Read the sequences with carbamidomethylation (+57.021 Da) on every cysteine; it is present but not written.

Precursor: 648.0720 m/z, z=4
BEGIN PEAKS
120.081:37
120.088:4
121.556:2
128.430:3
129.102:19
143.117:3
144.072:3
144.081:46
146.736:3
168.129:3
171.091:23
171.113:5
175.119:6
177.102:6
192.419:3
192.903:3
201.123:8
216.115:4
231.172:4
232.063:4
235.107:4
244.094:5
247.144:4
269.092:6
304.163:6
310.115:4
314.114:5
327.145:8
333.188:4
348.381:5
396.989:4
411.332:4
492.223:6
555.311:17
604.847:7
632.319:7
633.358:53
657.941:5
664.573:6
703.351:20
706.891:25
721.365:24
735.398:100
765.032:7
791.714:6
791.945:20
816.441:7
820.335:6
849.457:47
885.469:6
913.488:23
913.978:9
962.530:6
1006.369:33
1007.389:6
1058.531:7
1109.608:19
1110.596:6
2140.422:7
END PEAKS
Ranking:
1. [Carbamyl]-WQFASDGGDIGFGVFLKTKMGER | 0.99
Mods: carbamylation on the N-terminus
Molecular formula: C117H173N31O34S
Bonds covered: 12 of 22
Protein: SEC14-like protein 6 (SEC14L6, B5MCN3)
Location: 305-327
Organism: Homo sapiens
Observed mass: 2588.259 Da
Assignments: y13(2+) 735.398, y11(2+) 633.358, y7 849.457, imm. F 120.081, y12(2+) 706.891, y6 721.365, y14(2+) 791.945, y6-H2O 703.351, y9 1109.608, y9(2+) 555.311, y10(2+) 604.847, y1 175.119, b9 1007.389, y8 962.530, y4 492.223, y2 304.163, internal IG 171.113, internal VF 247.144, internal IG-CO 143.117, y2-NH3(2+) 144.072

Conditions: Species sampled: Homo sapiens. Proteolytic enzyme: trypsin. Ion dissociation was performed by HCD.